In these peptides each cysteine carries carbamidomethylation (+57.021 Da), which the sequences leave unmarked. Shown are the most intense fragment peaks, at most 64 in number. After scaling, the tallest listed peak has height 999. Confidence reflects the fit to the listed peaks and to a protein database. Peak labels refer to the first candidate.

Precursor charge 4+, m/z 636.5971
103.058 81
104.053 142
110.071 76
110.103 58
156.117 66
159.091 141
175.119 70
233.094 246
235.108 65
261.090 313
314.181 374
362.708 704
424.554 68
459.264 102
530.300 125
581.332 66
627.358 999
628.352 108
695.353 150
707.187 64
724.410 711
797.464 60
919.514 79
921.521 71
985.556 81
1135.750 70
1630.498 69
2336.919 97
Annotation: 175.119 y1 +R, 459.264 y4 +VNA, 530.300 y5 +A, 627.358 y6 +P, 314.181 y6 2+, 724.410 y7 +P, 362.708 y7 2+, 261.090 b2 +ME, 695.353 b6, 921.521 b8 +LL, 233.094 a2, 104.053 immonium M, 110.071 immonium H, 159.091 immonium W
ID: MELLAHLLGEKWMGPIPPAVNAR, fairly confident
Modifications: none; Chemical formula: C116H187N31O29S2; Theoretical neutral mass: 2542.3552 Da; Bonds covered: 8 of 22; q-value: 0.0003; Species: Homo sapiens

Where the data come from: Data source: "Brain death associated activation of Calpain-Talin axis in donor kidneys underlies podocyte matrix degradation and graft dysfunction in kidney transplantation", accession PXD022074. Material from Homo sapiens was analysed. Conditions of this sample: run type: fraction series; material: kidney cortex biopsy, pooled; fraction: gel slice 19. Proteolysis: trypsin. Instrument used: Q Exactive HF.